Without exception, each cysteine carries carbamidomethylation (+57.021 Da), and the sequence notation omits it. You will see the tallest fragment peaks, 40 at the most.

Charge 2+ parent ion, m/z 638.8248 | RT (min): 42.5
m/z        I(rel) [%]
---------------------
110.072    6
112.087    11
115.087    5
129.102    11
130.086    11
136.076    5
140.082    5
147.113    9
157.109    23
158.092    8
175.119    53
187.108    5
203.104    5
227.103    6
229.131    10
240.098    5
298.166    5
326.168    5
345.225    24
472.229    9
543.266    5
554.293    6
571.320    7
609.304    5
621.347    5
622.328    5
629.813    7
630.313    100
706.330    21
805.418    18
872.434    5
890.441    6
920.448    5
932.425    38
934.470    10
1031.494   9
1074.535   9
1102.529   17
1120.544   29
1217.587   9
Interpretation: RWEAYPEVAR
Reliability: 0.99
Close rivals: nothing close
Chemical formula: C58H85N17O16
Precursor mass error: -0.8 ppm
Matched intensity: 79%
Observed mass: 1275.635 Da
Annotated peaks:
m/z 175.12: y(1)
m/z 345.23: y(3)
m/z 571.32: y(5)
m/z 805.42: y(7)
m/z 934.47: y(8)
m/z 1120.54: y(9)
m/z 472.23: b(3)
m/z 543.27: b(4)
m/z 706.33: b(5)
m/z 932.43: b(7)
m/z 1031.49: b(8)
m/z 1102.53: b(9)
m/z 157.11: y(1)-H2O
m/z 158.09: y(1)-NH3
m/z 229.13: y(2)-NH3
m/z 554.29: y(5)-NH3
m/z 1074.54: a(9)
m/z 629.81: precursor-H2O^2+
m/z 630.31: precursor-NH3^2+
m/z 227.10: PE internal
m/z 112.09: Imm-R-NH3
m/z 136.08: Imm-Y

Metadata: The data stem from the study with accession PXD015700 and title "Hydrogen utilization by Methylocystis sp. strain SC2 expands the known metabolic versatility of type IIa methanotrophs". The origin of the sample is Methylocystis hydrogenophila. Peptides were generated by digestion with trypsin. The mass spectrometer used for acquisition was Q Exactive.